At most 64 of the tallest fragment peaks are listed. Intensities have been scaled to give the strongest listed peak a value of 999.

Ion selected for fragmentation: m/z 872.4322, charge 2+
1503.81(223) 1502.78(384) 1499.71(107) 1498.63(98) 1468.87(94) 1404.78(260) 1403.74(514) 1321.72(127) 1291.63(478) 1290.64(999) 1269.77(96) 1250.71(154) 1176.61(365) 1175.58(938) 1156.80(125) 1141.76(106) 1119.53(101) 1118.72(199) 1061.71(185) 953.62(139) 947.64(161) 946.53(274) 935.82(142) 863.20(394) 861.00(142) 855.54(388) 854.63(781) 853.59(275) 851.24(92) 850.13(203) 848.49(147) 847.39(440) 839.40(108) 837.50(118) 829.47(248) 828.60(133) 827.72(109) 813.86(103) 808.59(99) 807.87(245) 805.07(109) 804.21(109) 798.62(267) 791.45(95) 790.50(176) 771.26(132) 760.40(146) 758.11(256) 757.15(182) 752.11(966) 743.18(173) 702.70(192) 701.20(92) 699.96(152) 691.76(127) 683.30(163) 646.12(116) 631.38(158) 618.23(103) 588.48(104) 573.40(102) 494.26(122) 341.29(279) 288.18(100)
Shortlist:
1. IQVIDGGDVSEHAFEK (confidence 99%)
Modifications: none
Mass error: +1.3 ppm
Matched intensity: 63%
Bonds covered: 13 of 15
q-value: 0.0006
From protein: Leucine--tRNA ligase (leuS, A0A1M6BID4)
Taxon: Butyrivibrio fibrisolvens
Ion assignments: y12 1290.64, y14^2 752.11, y11 1175.58, y13 1403.74, y12+i 1291.63, y7 847.39, parent-H2O^2 863.20, y14 1502.78, y11+i 1176.61, b3 341.29, y8 946.53, b8 798.62, y13+i 1404.78, y7-H2O 829.47, y14+i 1503.81, y10 1118.72, y13^2 702.70, y9 1061.71, b7 683.30, y8+i 947.64, y5 631.38, b12 1250.71, y7+i 848.49, y6 760.40, b13 1321.72, y4 494.26, y12^2 646.12, y11^2 588.48, y10+i 1119.53, b14 1468.87

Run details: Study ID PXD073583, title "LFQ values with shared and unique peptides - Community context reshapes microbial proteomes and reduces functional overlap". The sample: medium: YCFA medium. The digesting enzyme was trypsin. Fragmentation: CID. The fragment scans are low resolution (about ±0.5 m/z).